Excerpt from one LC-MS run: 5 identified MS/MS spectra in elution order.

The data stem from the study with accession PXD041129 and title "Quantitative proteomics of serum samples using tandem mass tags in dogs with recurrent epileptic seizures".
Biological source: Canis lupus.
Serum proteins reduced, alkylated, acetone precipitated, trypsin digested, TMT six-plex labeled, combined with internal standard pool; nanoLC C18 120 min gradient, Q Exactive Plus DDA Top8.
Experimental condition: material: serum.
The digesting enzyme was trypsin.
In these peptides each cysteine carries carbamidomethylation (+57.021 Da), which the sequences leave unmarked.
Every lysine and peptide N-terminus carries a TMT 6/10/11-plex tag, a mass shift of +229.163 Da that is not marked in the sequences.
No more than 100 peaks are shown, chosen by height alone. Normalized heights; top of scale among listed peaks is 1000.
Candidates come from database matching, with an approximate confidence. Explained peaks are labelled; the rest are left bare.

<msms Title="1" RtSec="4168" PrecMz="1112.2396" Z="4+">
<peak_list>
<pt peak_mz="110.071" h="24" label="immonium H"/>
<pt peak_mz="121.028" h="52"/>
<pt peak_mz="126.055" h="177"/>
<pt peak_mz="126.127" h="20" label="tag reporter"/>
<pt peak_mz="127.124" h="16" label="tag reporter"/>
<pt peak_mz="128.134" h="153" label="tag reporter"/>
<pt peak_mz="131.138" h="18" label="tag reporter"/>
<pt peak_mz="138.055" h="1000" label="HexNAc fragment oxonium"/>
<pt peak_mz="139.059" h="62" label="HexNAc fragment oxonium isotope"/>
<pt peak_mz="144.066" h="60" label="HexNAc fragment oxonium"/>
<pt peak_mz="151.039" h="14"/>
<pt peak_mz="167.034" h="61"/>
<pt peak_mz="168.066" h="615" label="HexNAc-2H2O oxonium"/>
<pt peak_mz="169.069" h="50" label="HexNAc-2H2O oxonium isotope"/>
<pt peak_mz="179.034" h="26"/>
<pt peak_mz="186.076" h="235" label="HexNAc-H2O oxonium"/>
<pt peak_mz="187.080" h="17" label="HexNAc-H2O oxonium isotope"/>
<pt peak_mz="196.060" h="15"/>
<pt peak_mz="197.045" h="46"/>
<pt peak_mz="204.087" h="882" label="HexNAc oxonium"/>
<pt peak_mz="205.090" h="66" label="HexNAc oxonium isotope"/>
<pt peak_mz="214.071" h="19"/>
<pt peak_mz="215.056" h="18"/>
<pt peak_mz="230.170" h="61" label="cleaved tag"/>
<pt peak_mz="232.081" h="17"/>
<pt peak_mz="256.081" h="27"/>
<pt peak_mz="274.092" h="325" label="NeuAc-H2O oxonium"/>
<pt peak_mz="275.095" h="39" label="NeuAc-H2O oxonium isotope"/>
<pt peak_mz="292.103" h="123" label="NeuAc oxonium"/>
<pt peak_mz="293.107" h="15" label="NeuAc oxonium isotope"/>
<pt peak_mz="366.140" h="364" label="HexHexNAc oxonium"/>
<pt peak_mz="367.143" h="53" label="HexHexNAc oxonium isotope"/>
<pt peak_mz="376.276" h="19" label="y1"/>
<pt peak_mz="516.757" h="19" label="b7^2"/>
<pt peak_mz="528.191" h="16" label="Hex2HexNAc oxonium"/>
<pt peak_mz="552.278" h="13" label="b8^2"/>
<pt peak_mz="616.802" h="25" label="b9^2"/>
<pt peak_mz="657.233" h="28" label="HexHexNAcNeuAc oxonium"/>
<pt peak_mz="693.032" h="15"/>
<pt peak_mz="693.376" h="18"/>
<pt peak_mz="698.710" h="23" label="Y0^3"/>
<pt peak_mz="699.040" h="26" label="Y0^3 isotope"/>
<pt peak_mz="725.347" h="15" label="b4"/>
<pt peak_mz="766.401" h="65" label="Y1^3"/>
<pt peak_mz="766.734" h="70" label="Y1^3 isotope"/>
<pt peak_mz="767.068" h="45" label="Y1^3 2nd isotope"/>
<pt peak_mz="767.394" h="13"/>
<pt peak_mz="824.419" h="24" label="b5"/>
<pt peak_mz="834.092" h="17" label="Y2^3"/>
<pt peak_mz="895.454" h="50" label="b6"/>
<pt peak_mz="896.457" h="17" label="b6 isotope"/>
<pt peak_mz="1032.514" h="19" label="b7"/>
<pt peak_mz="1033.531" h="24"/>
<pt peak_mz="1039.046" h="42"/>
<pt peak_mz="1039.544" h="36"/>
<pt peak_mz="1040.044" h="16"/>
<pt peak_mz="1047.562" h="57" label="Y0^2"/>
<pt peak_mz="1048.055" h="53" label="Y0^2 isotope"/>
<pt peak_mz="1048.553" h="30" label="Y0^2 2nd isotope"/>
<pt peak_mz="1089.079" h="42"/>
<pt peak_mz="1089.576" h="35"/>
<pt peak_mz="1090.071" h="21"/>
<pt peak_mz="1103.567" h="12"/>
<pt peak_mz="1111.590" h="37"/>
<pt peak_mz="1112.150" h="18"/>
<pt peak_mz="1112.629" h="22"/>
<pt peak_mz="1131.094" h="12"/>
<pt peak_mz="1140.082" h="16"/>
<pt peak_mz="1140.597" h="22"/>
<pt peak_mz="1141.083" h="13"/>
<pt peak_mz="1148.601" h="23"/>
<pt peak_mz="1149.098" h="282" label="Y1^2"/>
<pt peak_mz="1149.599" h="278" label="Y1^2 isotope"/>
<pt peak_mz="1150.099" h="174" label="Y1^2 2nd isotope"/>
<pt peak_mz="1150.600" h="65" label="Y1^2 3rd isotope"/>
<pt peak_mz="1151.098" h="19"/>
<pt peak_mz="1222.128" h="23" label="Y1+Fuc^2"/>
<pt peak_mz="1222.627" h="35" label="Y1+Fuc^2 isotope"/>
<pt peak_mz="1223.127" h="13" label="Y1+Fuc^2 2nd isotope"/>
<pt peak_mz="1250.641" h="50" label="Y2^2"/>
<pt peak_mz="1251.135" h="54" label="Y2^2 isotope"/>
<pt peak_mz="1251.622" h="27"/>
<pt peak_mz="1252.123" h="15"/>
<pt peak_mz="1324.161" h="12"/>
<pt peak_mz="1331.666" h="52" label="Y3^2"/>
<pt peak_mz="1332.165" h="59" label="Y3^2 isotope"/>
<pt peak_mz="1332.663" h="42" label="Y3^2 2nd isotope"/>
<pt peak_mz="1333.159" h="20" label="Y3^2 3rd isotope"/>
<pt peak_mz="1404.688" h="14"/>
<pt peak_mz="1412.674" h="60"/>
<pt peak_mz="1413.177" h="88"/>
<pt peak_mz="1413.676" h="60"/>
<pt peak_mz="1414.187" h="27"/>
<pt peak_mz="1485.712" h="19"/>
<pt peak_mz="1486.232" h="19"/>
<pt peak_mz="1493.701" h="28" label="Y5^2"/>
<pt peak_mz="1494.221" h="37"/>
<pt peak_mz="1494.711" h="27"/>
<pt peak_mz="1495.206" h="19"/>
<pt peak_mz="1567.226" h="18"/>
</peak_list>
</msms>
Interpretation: FTCSVAHAESTAIN(HexNAc4Hex5Fuc1NeuAc2)K selected as M+1 [90%]
Modifications: an N-glycan of composition HexNAc4Hex5Fuc1NeuAc2 on N14
Calculated mass: 4443.9285 Da

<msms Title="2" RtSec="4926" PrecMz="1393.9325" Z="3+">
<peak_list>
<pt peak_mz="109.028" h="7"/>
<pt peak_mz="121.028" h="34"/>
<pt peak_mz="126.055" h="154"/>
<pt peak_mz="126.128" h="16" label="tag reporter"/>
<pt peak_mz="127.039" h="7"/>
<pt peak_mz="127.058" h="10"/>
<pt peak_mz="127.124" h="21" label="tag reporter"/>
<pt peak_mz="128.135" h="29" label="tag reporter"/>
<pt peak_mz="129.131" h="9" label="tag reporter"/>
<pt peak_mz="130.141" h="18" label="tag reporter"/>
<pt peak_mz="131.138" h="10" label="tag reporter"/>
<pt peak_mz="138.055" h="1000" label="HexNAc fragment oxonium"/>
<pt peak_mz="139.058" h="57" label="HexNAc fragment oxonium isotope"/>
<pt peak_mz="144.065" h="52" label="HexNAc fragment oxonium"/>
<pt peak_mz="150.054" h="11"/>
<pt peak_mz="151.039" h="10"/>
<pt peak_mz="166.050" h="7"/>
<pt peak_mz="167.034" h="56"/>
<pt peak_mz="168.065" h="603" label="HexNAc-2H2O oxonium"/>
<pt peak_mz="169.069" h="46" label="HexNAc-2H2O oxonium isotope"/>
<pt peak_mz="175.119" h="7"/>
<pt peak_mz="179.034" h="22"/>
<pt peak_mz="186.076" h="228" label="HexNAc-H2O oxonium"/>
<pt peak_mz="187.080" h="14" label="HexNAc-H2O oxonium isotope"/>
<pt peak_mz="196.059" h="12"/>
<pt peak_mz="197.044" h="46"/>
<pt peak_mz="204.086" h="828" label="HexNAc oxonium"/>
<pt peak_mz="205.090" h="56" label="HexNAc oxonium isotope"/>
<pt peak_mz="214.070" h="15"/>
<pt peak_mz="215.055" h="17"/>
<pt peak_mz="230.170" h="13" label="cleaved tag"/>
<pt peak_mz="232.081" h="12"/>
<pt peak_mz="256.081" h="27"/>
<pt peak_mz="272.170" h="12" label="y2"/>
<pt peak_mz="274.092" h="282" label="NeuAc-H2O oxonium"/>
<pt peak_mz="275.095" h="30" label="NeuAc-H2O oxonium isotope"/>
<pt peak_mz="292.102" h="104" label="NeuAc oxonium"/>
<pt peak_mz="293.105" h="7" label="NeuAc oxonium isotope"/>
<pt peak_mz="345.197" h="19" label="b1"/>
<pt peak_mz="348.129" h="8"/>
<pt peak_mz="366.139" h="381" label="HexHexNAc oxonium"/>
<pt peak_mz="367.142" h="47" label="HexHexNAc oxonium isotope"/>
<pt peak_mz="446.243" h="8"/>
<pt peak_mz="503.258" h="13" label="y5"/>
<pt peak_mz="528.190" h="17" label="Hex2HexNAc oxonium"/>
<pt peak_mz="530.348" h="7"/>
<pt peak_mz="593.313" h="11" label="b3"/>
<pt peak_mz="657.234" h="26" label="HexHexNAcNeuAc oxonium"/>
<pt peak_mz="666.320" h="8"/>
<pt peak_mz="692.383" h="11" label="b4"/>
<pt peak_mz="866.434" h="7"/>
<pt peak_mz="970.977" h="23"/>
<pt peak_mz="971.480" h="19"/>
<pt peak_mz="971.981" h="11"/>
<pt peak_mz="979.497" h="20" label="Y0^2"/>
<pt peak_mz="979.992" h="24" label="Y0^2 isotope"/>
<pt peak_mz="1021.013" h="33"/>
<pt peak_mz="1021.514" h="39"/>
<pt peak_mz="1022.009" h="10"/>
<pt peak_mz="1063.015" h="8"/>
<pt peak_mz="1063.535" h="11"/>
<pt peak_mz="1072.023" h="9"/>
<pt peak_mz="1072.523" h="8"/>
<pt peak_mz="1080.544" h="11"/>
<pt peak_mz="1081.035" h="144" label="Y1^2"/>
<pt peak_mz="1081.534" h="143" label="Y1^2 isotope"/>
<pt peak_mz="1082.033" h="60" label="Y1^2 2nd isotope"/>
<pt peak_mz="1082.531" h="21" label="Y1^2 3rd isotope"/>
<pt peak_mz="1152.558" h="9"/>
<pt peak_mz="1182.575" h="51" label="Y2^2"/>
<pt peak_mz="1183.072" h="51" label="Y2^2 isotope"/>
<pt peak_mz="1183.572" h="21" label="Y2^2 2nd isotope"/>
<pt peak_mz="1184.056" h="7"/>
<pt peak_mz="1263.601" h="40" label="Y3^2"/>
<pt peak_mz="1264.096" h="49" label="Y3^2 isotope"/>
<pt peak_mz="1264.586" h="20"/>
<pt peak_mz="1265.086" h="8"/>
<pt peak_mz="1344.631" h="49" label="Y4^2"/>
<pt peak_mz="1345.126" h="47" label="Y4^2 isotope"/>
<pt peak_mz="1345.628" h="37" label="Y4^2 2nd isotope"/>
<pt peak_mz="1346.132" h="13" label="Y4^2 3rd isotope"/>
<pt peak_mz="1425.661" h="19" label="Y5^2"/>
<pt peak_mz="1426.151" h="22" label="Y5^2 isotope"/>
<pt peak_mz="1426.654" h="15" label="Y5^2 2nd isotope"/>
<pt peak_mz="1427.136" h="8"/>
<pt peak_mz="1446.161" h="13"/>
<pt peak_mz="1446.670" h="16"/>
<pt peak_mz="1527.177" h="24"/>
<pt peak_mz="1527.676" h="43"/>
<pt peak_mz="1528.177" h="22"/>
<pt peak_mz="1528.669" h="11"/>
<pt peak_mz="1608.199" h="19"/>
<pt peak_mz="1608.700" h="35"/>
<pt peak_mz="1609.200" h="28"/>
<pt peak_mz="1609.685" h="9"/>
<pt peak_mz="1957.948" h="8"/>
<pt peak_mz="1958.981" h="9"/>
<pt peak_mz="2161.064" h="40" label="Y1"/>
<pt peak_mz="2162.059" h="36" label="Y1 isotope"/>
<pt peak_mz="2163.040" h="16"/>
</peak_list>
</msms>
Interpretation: DTFVNASQSLYGSSPR, glycosylated (about 2222 Da of glycan, composition uncertain) [90%]

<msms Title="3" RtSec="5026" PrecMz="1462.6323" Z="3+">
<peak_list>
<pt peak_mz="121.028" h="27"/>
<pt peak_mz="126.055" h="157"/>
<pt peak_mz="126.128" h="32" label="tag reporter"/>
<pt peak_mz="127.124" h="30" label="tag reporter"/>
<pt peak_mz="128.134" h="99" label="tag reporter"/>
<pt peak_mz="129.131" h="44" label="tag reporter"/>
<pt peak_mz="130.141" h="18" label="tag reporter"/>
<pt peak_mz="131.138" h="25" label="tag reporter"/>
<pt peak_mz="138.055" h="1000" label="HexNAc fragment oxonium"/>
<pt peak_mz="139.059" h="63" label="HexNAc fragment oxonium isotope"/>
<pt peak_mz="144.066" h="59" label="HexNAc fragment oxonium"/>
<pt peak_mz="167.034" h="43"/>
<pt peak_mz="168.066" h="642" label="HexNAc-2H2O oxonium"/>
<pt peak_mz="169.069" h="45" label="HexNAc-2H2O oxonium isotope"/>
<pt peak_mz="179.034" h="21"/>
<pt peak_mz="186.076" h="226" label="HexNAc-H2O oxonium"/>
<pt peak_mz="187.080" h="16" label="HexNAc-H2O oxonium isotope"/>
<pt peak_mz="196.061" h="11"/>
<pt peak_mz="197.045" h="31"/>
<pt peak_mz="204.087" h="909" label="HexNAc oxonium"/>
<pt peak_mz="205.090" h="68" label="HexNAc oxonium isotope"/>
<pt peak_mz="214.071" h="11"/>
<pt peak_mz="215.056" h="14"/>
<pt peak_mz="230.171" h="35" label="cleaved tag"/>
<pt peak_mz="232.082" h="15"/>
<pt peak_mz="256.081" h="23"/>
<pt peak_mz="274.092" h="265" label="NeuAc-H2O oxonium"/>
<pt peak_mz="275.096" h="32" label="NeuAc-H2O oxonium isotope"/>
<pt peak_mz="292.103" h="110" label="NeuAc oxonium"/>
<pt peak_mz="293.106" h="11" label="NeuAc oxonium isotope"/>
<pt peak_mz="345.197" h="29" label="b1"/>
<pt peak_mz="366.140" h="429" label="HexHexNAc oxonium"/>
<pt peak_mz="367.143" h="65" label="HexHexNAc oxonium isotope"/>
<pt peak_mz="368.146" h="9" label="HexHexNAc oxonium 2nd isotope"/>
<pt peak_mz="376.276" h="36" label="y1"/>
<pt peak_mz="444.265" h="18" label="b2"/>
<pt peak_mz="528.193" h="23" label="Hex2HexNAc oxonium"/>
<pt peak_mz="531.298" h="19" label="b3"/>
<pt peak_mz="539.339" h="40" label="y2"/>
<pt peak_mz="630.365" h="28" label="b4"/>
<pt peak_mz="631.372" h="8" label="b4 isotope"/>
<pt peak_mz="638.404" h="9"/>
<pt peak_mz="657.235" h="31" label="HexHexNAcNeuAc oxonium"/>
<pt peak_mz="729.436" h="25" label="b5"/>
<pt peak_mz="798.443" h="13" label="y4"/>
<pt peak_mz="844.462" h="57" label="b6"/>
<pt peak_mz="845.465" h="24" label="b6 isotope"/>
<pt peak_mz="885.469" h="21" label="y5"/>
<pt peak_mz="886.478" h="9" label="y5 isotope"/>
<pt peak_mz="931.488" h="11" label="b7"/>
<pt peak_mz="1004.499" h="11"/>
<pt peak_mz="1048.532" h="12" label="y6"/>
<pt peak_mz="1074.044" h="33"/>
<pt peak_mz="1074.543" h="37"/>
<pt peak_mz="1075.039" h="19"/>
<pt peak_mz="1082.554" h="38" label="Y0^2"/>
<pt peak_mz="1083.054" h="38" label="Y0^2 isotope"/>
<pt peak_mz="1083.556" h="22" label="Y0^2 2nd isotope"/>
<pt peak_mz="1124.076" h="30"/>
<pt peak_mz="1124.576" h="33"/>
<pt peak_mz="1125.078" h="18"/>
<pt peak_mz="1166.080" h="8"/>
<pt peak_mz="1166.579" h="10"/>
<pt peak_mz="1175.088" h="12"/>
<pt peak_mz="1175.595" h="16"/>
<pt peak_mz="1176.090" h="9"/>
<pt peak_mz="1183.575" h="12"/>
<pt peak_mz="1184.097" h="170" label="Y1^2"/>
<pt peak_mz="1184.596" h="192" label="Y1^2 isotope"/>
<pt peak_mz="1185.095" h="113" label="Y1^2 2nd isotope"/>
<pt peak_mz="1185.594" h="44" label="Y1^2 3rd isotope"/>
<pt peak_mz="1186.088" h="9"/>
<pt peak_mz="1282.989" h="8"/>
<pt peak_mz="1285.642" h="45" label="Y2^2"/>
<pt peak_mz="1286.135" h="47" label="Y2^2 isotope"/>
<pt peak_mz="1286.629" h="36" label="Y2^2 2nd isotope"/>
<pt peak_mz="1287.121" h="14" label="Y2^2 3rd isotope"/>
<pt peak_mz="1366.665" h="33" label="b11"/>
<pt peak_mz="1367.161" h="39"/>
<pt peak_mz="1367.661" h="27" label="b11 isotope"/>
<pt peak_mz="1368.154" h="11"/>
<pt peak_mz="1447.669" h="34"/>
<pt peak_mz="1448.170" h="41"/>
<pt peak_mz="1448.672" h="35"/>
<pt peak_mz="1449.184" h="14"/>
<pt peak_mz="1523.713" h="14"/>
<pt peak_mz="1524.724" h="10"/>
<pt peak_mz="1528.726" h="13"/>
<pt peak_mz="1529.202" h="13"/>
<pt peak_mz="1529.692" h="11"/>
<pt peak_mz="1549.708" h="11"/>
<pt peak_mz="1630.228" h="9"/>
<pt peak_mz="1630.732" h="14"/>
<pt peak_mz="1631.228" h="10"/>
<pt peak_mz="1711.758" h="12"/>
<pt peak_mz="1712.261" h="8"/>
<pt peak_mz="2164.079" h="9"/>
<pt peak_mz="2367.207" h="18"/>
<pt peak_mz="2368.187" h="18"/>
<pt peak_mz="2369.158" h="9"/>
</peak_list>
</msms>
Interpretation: DVSVVDSANYSCVYK carrying about 2222 Da of N-glycan of unsettled composition [90%]

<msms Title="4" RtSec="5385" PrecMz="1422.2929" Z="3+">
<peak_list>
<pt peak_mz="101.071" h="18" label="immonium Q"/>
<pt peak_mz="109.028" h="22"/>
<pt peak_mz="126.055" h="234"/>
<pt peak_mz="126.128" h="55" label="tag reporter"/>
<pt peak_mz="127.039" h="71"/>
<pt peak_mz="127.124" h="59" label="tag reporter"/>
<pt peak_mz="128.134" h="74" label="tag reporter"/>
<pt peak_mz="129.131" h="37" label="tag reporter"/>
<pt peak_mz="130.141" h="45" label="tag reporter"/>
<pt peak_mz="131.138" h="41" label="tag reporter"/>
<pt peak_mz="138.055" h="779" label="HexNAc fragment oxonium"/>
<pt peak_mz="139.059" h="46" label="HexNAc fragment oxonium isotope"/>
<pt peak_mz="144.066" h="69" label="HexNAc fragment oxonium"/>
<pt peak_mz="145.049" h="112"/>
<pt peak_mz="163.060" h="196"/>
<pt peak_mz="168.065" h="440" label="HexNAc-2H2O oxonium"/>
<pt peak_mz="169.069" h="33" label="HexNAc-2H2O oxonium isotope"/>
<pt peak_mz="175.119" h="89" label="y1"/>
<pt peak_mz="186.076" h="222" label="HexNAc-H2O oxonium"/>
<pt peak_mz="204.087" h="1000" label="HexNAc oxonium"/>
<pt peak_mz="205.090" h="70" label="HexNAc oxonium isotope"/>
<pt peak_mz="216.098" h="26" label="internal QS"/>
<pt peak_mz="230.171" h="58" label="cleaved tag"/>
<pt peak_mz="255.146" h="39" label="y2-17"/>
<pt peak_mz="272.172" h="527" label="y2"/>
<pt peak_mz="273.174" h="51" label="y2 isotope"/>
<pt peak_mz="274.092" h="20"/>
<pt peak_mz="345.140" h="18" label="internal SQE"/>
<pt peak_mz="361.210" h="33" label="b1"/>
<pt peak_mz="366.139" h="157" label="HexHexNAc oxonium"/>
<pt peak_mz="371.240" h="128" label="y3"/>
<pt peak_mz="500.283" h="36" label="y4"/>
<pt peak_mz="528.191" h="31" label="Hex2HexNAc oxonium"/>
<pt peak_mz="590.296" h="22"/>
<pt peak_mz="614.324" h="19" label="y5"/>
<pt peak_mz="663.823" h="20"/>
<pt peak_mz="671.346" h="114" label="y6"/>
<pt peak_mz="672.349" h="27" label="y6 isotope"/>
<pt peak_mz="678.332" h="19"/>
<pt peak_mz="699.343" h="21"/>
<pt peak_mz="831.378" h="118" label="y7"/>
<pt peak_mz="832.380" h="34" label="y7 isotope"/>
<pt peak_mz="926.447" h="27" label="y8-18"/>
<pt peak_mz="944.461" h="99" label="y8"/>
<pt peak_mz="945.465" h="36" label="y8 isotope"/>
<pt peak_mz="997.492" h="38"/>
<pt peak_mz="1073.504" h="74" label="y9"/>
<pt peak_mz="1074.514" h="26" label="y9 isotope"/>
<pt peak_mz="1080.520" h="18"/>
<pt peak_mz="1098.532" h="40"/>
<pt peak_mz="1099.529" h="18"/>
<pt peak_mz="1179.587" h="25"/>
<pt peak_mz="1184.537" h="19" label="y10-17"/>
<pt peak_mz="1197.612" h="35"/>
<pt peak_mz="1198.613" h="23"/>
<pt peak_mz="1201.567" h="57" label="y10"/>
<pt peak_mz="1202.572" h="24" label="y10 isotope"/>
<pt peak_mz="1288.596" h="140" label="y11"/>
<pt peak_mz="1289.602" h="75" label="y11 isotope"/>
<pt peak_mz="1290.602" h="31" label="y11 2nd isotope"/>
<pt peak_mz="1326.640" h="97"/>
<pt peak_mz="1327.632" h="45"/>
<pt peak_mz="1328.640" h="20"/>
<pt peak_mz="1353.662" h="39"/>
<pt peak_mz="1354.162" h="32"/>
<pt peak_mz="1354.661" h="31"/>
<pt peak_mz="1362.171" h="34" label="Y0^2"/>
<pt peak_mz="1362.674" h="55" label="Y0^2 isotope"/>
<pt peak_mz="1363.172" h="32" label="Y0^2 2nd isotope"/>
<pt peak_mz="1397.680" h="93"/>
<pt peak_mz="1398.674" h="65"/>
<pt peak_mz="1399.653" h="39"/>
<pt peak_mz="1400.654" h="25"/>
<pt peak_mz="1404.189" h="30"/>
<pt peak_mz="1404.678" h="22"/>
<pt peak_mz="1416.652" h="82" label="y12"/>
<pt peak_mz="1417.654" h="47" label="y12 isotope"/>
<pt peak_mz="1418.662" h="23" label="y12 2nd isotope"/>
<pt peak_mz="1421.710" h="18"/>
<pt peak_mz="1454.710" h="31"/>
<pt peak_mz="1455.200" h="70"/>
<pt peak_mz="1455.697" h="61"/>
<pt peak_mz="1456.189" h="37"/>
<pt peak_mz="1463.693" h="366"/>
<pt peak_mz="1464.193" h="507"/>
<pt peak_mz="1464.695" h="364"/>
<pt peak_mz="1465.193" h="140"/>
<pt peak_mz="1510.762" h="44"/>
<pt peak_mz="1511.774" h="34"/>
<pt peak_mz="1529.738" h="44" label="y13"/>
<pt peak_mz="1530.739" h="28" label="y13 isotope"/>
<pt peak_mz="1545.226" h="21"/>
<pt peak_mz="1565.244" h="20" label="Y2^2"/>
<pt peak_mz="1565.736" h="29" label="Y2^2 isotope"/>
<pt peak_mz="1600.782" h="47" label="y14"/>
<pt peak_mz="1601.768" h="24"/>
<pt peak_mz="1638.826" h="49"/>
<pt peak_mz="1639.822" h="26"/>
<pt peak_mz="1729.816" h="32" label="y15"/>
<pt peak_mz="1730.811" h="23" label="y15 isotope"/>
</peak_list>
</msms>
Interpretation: MN(HexNAc2Hex7)FTATVEALQSQELCGNEVPR selected as M+1 [90%]
Modifications: an N-glycan of composition HexNAc2Hex7 on N2
Calculated mass: 4262.8543 Da

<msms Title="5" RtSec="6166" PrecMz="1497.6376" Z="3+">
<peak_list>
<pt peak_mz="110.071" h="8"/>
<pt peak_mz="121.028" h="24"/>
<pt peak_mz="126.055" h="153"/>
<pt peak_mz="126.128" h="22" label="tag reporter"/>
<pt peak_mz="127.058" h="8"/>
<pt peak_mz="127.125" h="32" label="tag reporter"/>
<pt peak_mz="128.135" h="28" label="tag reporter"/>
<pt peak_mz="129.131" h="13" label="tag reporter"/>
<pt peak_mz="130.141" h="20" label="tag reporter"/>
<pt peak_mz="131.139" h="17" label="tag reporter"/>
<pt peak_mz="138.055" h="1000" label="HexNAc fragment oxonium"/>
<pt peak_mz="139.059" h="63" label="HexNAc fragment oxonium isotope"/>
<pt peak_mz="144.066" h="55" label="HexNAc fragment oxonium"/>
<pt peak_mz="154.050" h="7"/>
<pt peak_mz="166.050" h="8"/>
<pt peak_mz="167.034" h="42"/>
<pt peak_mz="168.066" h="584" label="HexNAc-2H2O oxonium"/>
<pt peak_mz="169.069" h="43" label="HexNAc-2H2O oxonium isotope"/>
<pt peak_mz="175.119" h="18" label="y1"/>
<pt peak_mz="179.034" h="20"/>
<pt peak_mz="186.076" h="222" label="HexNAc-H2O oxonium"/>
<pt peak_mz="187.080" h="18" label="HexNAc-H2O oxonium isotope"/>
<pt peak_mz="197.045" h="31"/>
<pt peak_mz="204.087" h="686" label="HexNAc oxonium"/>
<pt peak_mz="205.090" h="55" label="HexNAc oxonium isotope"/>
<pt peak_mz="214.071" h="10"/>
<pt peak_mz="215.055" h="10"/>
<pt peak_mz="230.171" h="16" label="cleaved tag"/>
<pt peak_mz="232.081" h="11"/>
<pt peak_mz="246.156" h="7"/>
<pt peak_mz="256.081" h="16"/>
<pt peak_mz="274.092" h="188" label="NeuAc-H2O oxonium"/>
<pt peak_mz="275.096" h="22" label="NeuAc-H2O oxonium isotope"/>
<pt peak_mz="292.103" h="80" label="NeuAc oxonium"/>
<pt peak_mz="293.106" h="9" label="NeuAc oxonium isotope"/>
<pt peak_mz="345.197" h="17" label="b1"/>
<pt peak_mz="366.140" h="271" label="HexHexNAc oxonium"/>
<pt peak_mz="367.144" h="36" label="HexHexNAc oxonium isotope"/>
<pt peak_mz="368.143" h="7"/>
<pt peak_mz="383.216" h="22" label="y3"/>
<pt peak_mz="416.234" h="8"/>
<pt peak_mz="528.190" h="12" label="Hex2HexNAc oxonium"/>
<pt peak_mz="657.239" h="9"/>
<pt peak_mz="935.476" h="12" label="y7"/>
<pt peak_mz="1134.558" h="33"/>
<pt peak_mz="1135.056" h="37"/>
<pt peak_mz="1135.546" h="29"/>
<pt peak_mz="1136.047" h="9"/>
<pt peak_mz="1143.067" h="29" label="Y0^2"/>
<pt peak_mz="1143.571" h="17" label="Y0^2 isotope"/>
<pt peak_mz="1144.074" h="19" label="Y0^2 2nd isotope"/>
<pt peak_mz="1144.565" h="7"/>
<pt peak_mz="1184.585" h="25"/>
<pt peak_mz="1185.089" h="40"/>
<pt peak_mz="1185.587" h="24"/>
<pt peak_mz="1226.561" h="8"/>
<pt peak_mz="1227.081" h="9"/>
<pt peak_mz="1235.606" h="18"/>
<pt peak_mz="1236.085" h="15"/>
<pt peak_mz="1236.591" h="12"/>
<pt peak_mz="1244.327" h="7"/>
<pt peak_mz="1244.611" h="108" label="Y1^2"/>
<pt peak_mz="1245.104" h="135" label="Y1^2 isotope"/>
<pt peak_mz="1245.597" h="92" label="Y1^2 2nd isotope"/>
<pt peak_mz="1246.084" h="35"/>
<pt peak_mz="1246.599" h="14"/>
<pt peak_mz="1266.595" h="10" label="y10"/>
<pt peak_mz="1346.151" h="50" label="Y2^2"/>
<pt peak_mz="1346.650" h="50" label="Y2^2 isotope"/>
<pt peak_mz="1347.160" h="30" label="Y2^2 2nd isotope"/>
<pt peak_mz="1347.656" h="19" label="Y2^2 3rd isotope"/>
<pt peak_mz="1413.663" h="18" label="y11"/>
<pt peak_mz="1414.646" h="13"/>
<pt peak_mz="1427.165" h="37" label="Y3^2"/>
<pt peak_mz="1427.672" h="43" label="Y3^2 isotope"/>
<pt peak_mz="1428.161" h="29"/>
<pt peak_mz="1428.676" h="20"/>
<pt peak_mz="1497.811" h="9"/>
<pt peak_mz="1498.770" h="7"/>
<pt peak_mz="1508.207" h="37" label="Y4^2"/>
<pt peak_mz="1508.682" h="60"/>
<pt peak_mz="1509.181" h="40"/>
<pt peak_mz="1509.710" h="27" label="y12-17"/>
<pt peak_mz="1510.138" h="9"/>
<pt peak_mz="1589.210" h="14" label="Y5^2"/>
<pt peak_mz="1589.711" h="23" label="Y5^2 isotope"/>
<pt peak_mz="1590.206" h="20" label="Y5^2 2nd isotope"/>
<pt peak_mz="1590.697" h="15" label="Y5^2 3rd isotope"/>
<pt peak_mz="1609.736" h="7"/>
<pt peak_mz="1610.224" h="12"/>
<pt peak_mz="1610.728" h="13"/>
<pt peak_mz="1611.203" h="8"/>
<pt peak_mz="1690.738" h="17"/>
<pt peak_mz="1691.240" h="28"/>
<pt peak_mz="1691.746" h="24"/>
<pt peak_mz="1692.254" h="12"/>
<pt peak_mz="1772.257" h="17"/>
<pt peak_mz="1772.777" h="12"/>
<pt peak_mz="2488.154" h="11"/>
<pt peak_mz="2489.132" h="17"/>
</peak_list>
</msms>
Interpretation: DAN(HexNAc4Hex5NeuAc2)QTIFMAEFLYEHAR selected as M+1 [90%]
Modifications: an N-glycan of composition HexNAc4Hex5NeuAc2 on N3
Calculated mass: 4488.8874 Da
Source protein: Afamin (AFM, A0A8I3NCZ8)
Protein positions: 344-360